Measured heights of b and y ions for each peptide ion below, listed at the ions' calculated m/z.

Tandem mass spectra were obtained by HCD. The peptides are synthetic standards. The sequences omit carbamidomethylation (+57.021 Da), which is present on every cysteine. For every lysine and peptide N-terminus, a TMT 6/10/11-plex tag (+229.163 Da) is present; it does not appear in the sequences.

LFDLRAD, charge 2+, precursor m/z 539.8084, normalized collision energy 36
134.045/0.03 [y1]
205.082/0.04 [y2]
343.254/0.14 [b1]
361.183/0.02 [y3]
437.771/0.18 [b5++]
473.290/0.03 [b6++]
474.267/0.95 [y4]
490.323/0.09 [b2]
589.294/0.02 [y5]
605.350/1.00 [b3]
718.434/0.08 [b4]
736.362/0.07 [y6]

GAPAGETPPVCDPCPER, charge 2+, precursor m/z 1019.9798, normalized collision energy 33
175.119/0.06 [y1]
287.192/0.05 [b1]
358.229/0.22 [b2]
401.214/0.03 [y3]
455.282/0.01 [b3]
526.319/0.04 [b4]
583.340/0.03 [b5]
613.768/0.02 [y10++]
658.298/1.00 [y5]
712.383/0.10 [b6]
813.430/0.17 [b7]
841.369/0.01 [y15++]
933.355/0.01 [y7]
1106.604/0.02 [b10]
1129.476/0.01 [y9]
1226.529/0.08 [y10]
1327.577/0.02 [y11]
1381.662/0.16 [b12]
1513.641/0.01 [y13]
1681.731/0.03 [y15]

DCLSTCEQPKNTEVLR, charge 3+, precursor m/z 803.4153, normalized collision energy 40
175.119/1.00 [y1]
288.203/0.10 [y2]
345.197/0.66 [b1]
387.271/0.28 [y3]
505.228/0.62 [b2]
516.314/0.10 [y4]
593.361/0.33 [y8++]
617.362/0.12 [y5]
618.312/0.44 [b3]
657.391/0.10 [y9++]
705.344/0.41 [b4]
721.912/0.04 [y10++]
731.405/0.18 [y6]
801.927/0.04 [y11++]
806.392/0.28 [b5]
839.421/0.06 [b10++]
852.451/0.10 [y12++]
895.967/0.09 [y13++]
896.442/0.17 [b11++]
946.966/0.05 [b12++]
952.509/0.08 [y14++]
966.422/0.17 [b6]
1032.524/0.09 [y15++]
1095.465/0.33 [b7]
1117.563/0.14 [b15++]
1185.715/0.44 [y8]
1223.523/0.32 [b8]
1313.774/0.06 [y9]
1442.816/0.04 [y10]
1602.847/0.05 [y11]
1703.895/0.04 [y12]
1790.927/0.04 [y13]
1791.877/0.03 [b11]

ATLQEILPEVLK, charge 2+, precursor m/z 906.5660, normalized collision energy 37
301.207/0.39 [b1]
376.276/0.68 [y1]
402.255/0.49 [b2]
489.360/0.38 [y2]
515.339/0.35 [b3]
588.428/0.25 [y3]
643.398/0.34 [b4]
717.471/0.04 [y4]
772.440/0.77 [b5]
814.524/1.00 [y5]
885.524/0.55 [b6]
927.608/0.27 [y6]
998.608/0.45 [b7]
1040.692/0.10 [y7]
1169.734/0.08 [y8]
1224.704/0.06 [b9]
1297.793/0.06 [y9]
1323.772/0.04 [b10]
1410.877/0.03 [y10]
1436.856/0.03 [b11]
1511.925/0.03 [y11]

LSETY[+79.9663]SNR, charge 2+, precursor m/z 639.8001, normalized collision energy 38
175.119/1.00 [y1]
289.162/0.06 [y2]
343.254/0.50 [b1]
376.194/0.07 [y3]
430.286/0.20 [b2]
559.329/0.37 [b3]
660.377/0.34 [b4]
720.271/0.21 [y5]
903.406/0.15 [b5]
936.346/0.53 [y7]
990.438/0.08 [b6]
1104.481/0.38 [b7]

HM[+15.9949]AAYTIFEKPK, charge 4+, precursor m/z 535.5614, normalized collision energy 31
237.168/0.04 [y2++]
257.636/0.28 [b2++]
293.154/0.62 [b3++]
328.673/0.49 [b4++]
367.229/0.11 [b1]
376.276/0.25 [y1]
410.205/0.20 [b5++]
415.797/0.21 [y3++]
460.729/0.15 [b6++]
473.328/0.36 [y2]
480.318/0.31 [y4++]
553.852/1.00 [y5++]
585.302/0.07 [b3]
610.394/0.47 [y6++]
656.339/0.19 [b4]
660.918/0.51 [y7++]
742.450/0.36 [y8++]
777.968/0.06 [y9++]
819.402/0.08 [b5]
920.450/0.05 [b6]